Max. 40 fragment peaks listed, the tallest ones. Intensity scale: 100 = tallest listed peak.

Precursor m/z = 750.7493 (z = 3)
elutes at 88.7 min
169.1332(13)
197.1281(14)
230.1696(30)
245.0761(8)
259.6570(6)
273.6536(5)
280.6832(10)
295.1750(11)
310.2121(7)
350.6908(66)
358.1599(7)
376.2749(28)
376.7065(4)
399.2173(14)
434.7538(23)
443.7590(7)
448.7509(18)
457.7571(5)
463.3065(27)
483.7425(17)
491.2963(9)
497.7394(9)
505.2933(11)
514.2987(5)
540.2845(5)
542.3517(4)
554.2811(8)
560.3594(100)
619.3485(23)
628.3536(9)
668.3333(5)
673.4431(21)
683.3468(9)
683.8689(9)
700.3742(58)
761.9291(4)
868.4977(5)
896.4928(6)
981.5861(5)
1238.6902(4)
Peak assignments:
- y1, 376.2749
- y2, 463.3065
- y3, 560.3594
- y3²⁺, 280.6832
- y4, 673.4431
- b2²⁺, 273.6536
- b6²⁺, 497.7394
- b7²⁺, 554.2811
- b9²⁺, 668.3333
- y3-H2O, 542.3517
- b4-H3PO4, 700.3742
- b4-H3PO4²⁺, 350.6908
- b5-H3PO4²⁺, 399.2173
- b6-H3PO4, 896.4928
- b6-H3PO4²⁺, 448.7509
- b7-H3PO4²⁺, 505.2933
- b9-H3PO4²⁺, 619.3485
- b10-H3PO4²⁺, 683.8689
- internal-PV-CO, 169.1332
- internal-PV, 197.1281
- internal-DE, 245.0761
- internal-PVI, 310.2121
- internal-IDE, 358.1599
- tag ion, 230.1696
Possible identities: {"(tmt)-RC(cam)AT(ph)PVIIDEILPSK(tmt)": "very high"}
PTMs: a TMT 6/10/11-plex tag on the N-terminus, carbamidomethylation on C2, phosphorylation on T4 and a TMT 6/10/11-plex tag on K15; Formula: C91[13C]8H171N22[15N]2O30PS; Monoisotopic mass: 2249.2260 Da; Error: +0.0 ppm; Order not shown by the fragments: R1-C2, A3-V6, I8-D9, E10-I11

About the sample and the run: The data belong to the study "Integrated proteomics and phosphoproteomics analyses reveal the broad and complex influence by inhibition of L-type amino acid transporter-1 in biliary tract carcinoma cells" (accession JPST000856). The sample was sourced from Homo sapiens. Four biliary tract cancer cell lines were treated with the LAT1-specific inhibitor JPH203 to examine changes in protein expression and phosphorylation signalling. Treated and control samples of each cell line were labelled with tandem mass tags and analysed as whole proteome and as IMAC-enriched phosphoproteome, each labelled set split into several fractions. Recorded for this sample: strain: HuCCT1; material: biliary tract cancer cells; extract: IMAC phosphopeptide enrichment. For digestion, trypsin was used. The peptides were measured on Q Exactive.